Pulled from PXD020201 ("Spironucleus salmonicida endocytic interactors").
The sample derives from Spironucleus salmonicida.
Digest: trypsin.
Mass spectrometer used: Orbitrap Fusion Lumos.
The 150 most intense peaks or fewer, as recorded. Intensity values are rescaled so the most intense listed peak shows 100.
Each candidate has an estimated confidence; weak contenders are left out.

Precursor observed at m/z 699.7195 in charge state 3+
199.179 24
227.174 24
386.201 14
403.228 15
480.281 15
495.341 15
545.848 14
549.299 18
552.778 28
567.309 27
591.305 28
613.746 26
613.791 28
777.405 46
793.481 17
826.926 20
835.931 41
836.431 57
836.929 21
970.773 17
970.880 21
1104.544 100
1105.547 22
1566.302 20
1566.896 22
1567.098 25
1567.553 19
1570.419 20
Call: LLISPPATISPTESSSIQQK
How sure: 0.90
Formula: C92H157N23O32
Bonds covered: 6 of 19
Source protein: CCR4-NOT transcription complex subunit-containing protein (SS50377_12125, V6LSV7)
Protein's organism: Spironucleus salmonicida
Order taken from the database: I3-S4, P5-T8, I9-S10, P11-E13, S14-I17, Q18-K20
Ions assigned:
199.179 → a2
227.174 → b2
386.201 → y3-NH3
403.228 → y3
480.281 → internal PPATI
552.778 → y10^2
567.309 → internal PPATIS
777.405 → y7
793.481 → b8
826.926 → y16-H2O^2
835.931 → y16^2
836.431 → y16^2 isotope
836.929 → y16^2 2nd isotope
1104.544 → y10
1105.547 → y10 isotope